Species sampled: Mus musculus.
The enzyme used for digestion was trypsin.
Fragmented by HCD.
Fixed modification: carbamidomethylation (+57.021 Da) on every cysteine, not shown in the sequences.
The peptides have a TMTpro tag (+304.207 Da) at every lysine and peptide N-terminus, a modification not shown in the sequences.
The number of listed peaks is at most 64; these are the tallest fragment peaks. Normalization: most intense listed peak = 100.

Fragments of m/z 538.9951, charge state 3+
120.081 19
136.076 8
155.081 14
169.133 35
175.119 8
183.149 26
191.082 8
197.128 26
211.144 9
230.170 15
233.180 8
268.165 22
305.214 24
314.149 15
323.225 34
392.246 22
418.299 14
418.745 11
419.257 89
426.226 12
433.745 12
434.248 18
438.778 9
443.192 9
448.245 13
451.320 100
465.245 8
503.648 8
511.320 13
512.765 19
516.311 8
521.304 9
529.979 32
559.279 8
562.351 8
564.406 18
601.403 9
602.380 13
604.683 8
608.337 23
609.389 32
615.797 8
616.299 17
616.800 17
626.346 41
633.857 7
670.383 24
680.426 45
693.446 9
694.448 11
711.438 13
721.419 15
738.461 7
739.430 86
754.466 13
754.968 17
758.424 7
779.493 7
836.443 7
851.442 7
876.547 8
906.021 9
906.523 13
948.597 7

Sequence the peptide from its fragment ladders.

The uncharged mass of the precursor at m/z 538.9951 (3+) is 1613.963 Da.

y ions in order from the C-terminus, measured from water plus a proton (19.018):
y1 451.320: +432.302 = K(+304.21)
y3 609.389: +158.069 = possibly A + S, or G + T
y4 680.426: +71.037 = A
y5 779.493: +99.067 = V
y6 876.547: +97.054 = P
How far from the last y ion to MH+? 738.42 = residues not identified by this step

With a proton (1.007) as the starting point, the b ladder from the N-terminus reads:
b1 392.246: +391.239 = S with the terminal +304.21
b3 626.346: +234.100 = possibly A + Y, or F + S, or H + P
b4 739.430: +113.084 = L/I

That gives S<234.100>LPVA<158.069>K; these steps do not settle the rest. Any L could be I.

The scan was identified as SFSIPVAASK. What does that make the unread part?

234.100 = FS (calculated 234.100)
158.069 = AS (calculated 158.069)
Calculated mass 1613.964 Da; observed 1613.963 Da.

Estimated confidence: almost certain, 99%
Assignments: 451.320 is y1 | 739.430 is b4 | 680.426 is y4 | 626.346 is b3 | 609.389 is y3 | 305.214 is tag ion | 608.337 is b3-H2O | 268.165 is int(PVA) | 392.246 is b1 | 120.081 is Imm-F | 721.419 is b4-H2O | 511.320 is a2 | 711.438 is a4 | 521.304 is b2-H2O | 438.778 is y6++ | 876.547 is y6 | 779.493 is y5